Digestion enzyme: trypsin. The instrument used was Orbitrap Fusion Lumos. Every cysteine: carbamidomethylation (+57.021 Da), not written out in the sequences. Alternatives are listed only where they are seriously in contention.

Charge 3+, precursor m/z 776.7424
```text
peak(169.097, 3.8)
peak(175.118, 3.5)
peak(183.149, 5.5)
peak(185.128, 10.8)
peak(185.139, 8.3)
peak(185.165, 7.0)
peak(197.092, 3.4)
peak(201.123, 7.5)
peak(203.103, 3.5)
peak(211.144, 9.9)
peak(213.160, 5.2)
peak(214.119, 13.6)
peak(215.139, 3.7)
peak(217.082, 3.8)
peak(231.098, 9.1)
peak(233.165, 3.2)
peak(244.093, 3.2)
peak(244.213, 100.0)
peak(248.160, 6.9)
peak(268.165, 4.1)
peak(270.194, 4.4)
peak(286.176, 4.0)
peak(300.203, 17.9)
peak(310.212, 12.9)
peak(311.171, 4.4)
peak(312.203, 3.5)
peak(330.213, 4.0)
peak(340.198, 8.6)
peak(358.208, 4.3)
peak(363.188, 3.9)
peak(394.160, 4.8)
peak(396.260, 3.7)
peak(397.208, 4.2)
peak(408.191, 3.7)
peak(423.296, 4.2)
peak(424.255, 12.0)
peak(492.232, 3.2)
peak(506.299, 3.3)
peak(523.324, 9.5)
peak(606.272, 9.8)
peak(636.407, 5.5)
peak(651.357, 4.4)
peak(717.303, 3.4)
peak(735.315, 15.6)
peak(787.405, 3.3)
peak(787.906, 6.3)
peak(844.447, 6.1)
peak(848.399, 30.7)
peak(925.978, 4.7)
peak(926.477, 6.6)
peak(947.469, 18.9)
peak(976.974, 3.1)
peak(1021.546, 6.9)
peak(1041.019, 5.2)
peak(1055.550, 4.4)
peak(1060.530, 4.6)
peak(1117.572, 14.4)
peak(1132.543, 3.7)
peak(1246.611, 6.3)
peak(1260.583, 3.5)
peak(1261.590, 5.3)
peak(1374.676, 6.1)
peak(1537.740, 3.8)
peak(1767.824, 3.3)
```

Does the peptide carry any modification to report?
Modifications to report: none.

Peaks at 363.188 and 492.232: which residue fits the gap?
It works out to 129.044, which fits glutamate (E) (residue mass 129.043).

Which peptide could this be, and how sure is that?
1. VNPLVIFGNQEGLVLENEDTK (confident)

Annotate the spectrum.
248.160 [y2] | 363.188 [y3] | 492.232 [y4] | 606.272 [y5] | 735.315 [y6] | 848.399 [y7] | 947.469 [y8] | 1117.572 [y10] | 1246.611 [y11] | 1374.676 [y12] | 214.119 [b2] | 311.171 [b3] | 424.255 [b4] | 523.324 [b5] | 636.407 [b6] | 717.303 [y6-H2O] | 197.092 [b2-NH3] | 506.299 [b5-NH3] | 396.260 [a4] | 310.212 [internal PLV] | 423.296 [internal PLVI]

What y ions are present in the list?
y2, y3, y4, y5, y6, y7, y8, y10, y11 and y12.

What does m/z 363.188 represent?
m/z 363.188 is labelled y3, which refers to the last 3 residues (DTK), charge 1+.

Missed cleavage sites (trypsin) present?
No.

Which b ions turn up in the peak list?
b2, b3, b4, b5 and b6.